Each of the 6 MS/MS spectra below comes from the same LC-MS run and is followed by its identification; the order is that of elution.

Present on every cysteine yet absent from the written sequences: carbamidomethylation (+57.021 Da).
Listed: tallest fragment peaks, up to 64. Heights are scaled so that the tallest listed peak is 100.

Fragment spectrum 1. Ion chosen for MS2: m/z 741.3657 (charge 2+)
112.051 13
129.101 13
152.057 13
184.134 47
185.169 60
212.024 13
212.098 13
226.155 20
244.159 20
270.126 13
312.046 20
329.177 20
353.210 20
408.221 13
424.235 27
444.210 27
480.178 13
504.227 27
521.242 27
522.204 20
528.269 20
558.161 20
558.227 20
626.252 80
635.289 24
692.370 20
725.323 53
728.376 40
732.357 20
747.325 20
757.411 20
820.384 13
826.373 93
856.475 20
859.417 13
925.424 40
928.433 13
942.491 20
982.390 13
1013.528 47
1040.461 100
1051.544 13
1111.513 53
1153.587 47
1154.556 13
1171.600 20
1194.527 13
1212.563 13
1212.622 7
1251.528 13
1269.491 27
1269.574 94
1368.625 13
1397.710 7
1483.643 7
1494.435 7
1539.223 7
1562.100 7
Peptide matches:
1. IVGTADVTVSQS(+79.97)PK 0.98
Elemental formula: C60H105N16O25P | Mass error: -0.4 ppm | Bond coverage: 9 of 13
Ion assignments:
- 1040.461: y9
- 1269.574: y12
- 826.373: y7
- 626.252: y5
- 725.323: y6
- 1111.513: y10
- 1013.528: y10-98
- 925.424: y8
- 635.289: y12^2+
- 757.411: b8
- 226.155: y2-18
- 522.204: y4-17
- 528.269: y5-98
- 692.370: precursor-98^2+
- 732.357: precursor-18^2+
- 856.475: b9
- 942.491: y9-98
- 1171.600: y12-98
- 129.101: y1-18
- 1194.527: y11-18
- 1212.563: y11
- 1368.625: y13

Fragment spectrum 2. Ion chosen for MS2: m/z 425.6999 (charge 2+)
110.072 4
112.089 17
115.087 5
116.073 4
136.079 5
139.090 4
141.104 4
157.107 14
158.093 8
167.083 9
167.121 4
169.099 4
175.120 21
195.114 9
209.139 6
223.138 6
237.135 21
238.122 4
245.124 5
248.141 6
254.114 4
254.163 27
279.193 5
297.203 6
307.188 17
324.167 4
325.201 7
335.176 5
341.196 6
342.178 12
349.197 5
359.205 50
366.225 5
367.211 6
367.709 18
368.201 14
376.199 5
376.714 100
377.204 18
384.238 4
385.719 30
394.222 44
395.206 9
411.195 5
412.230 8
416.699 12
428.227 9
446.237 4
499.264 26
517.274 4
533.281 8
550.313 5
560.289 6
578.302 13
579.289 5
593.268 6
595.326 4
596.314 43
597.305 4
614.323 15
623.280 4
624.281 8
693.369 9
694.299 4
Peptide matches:
1. RPAS(+79.97)PSR 0.99
Elemental formula: C31H56N13O13P | Mass error: -0.7 ppm | Bond coverage: 5 of 6 | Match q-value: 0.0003
Ion assignments:
- 376.714: precursor-98^2+
- 359.205: y3
- 394.222: b4-98
- 596.314: y6-98
- 254.163: b2
- 499.264: y5-98
- 237.135: b2-17
- 175.120: y1
- 112.089: immonium R-17
- 307.188: b3-18
- 416.699: precursor-18^2+
- 342.178: y3-17
- 428.227: y4-98
- 158.093: y1-17
- 325.201: b3
- 297.203: a3
- 341.196: y3-18
- 245.124: y2-17
- 169.099: PA internal
- 141.104: PA-28 internal
- 694.299: y6

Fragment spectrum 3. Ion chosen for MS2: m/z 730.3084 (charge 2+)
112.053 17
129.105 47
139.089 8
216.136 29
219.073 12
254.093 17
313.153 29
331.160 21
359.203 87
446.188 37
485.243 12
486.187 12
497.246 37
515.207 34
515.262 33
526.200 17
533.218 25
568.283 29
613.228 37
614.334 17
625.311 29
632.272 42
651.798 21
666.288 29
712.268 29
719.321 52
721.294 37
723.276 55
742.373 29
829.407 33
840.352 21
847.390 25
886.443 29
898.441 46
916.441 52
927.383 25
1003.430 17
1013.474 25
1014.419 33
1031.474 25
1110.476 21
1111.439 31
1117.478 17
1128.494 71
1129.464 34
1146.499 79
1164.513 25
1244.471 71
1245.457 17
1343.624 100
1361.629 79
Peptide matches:
1. SKDDSSVQSS(+79.97)PSR 0.95
Elemental formula: C53H91N18O28P | Mass error: +2.4 ppm | Bond coverage: 9 of 12 | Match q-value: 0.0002
Ion assignments:
- 359.203: y3
- 1146.499: y11-98
- 1244.471: y11
- 723.276: y6-18
- 916.441: y9-98
- 719.321: b7
- 446.188: b4
- 613.228: y5
- 721.294: precursor-18^2+
- 1129.464: y10
- 515.207: b5-18
- 515.262: y5-98
- 829.407: y8-98
- 1014.419: y9
- 1111.439: y10-18
- 313.153: b3-18
- 216.136: b2
- 742.373: y7-98
- 1031.474: y10-98
- 533.218: b5
- 847.390: b8
- 927.383: y8
- 331.160: b3
- 840.352: y7
- 526.200: y4
- 1003.430: b10-98

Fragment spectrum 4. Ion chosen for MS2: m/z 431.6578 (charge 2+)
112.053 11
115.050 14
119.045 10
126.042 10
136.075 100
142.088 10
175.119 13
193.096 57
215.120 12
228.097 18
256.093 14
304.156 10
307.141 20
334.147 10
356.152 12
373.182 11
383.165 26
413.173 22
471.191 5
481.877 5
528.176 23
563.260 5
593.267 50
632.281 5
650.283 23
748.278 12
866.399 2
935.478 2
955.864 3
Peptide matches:
1. GGGYGS(+79.97)ER 0.99
Elemental formula: C31H48N11O16P | Mass error: -0.9 ppm | Bond coverage: 4 of 7 | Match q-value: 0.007
Ion assignments:
- 136.075: immonium Y
- 593.267: y5-98
- 650.283: y6-98
- 528.176: y4
- 115.050: b2
- 175.119: y1
- 748.278: y6
- 373.182: y3-98
- 304.156: y2

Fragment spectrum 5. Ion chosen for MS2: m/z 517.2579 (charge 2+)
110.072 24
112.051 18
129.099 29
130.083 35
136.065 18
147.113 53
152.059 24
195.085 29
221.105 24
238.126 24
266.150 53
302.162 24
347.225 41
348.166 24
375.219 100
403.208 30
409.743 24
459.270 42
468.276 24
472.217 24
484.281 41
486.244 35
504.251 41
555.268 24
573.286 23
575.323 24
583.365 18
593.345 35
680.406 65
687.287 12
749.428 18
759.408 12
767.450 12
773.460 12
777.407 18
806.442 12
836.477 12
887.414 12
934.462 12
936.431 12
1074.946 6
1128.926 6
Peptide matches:
1. VSS(+79.97)PVHTVK 0.90
2. VS(+79.97)SPVHTVK 0.10
Too few site-determining ions to place the modification firmly.
Elemental formula: C42H73N12O16P | Mass error: +0.7 ppm | Bond coverage: 5 of 8
Ion assignments under the best match:
- 375.219: y7-98^2+
- 680.406: y6
- 147.113: y1
- 347.225: y3
- 484.281: y4
- 110.072: immonium H
- 468.276: precursor-98^2+
- 749.428: y7-98
- 583.365: y5
- 887.414: b8
- 687.287: b6
- 836.477: y8-98

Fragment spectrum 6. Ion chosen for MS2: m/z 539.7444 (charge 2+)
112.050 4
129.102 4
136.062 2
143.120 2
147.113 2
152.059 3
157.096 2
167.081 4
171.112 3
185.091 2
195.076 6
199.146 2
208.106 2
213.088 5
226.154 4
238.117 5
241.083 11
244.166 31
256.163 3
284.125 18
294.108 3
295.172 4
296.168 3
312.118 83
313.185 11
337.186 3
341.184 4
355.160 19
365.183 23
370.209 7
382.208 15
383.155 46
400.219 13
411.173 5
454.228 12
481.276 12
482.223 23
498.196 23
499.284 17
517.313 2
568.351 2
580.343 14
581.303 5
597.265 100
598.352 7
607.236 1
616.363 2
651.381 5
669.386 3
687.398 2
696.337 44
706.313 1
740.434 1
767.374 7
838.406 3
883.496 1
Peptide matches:
1. (-17.03)-QEAAVVSS(+79.97)PK 0.99
Elemental formula: C43H72N11O19P | Mass error: -0.1 ppm | Bond coverage: 7 of 9
Ion assignments:
- 597.265: y5
- 312.118: b3
- 383.155: b4
- 696.337: y6
- 244.166: y2
- 482.223: b5
- 498.196: y4
- 355.160: a4
- 284.125: a3
- 499.284: y5-98
- 400.219: y4-98
- 454.228: a5
- 241.083: b2
- 313.185: y3-98
- 767.374: y7
- 598.352: y6-98
- 581.303: b6
- 213.088: a2
- 129.102: y1-18
- 226.154: y2-18
- 171.112: AV internal
- 669.386: y7-98
- 838.406: y8
- 294.108: b3-18
- 143.120: AV-28 internal
- 147.113: y1
- 199.146: VV internal
- 740.434: y8-98

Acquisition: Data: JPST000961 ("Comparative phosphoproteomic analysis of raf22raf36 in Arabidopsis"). The biological source of the sample is Arabidopsis thaliana. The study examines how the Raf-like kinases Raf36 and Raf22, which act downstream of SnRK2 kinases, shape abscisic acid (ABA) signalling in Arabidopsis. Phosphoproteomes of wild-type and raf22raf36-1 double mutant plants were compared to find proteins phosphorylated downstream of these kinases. Phosphopeptide-enriched protein digests from Arabidopsis plants analysed by LC-MS/MS on a TripleTOF 5600. Proteolysis was carried out with trypsin. Instrument: TripleTOF 5600.